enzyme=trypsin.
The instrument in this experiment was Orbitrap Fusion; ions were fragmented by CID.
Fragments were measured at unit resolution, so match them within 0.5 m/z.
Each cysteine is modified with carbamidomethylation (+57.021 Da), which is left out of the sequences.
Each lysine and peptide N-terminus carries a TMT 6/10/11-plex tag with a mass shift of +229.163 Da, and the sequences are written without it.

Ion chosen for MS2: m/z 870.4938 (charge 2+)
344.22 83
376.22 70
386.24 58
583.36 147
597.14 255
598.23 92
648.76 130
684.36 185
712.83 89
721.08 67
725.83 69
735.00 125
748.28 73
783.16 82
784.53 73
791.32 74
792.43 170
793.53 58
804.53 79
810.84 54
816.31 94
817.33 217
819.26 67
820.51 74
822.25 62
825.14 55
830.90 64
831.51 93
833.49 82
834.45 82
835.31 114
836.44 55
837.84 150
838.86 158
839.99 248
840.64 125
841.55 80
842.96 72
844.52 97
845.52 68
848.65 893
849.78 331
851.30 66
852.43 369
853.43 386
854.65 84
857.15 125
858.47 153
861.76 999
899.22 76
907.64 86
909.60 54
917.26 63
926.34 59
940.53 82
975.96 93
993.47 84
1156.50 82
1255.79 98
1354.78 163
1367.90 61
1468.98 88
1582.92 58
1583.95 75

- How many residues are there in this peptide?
  Number of residues: 13.

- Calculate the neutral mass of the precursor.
  1738.973 Da; that is (m/z − 1.00728) times 2.

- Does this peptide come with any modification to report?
  No modifications to list.

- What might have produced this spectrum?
  * RVVYSAFLMATPR: 99%

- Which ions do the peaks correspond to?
  y7 = 835.31, y9 = 993.47, y10 = 1156.50, y11 = 1255.79, y12 = 1354.78, b1 = 386.24, b5 = 834.45, b8^2+ = 583.36, b10 = 1367.90, b11 = 1468.98, b11^2+ = 735.00, b5-NH3 or y7-H2O = 817.33, parent-H2O^2+ = 861.76, y7 isotope = 836.44

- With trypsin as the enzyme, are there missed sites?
  The missed-cleavage count is 1, with no cut after R1.

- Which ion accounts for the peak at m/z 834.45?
  Identity of m/z 834.45: b5 - the first 5 residues (RVVYS), charge 1+.

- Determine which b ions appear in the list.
  b1, b5, b8, b10 and b11.